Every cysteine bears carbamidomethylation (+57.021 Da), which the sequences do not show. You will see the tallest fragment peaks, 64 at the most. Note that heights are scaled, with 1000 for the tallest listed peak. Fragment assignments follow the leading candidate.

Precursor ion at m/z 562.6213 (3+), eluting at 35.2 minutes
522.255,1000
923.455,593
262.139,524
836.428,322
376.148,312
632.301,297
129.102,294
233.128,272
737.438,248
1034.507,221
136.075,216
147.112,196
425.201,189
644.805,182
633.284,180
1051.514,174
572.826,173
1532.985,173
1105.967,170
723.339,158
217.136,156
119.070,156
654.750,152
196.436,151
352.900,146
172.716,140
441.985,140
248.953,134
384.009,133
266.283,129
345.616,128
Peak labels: 129.10 y1-18, 136.08 imm(Y), 147.11 y1, 262.14 y2, 376.15 internal PYD, 425.20 y3, 522.26 y4, 632.30 y5-18, 633.28 y5-17, 644.81 y11^2, 836.43 b7, 923.46 b8
Best hit: IQRPPEDSIQPYDK
Chance of being right: 99%
Could also be: none
PTMs: none
Calculated monoisotopic mass: 1684.8420 Da
Cleavages seen: 7 of 13
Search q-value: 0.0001
Protein match: UTP--glucose-1-phosphate uridylyltransferase (UGP2, A0A671TYX6)
Location: 92-105
Protein's organism: Sparus aurata
Observed mass: 1684.842 Da
Order not shown by the fragments: I1-R3, P4-D7, I9-Q10

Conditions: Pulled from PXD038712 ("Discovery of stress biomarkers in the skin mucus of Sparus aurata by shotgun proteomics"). Sample organism: Sparus aurata. Recorded for this sample: material: skin mucus; treatment: hypoxia. Digested with trypsin. Measured on Q Exactive.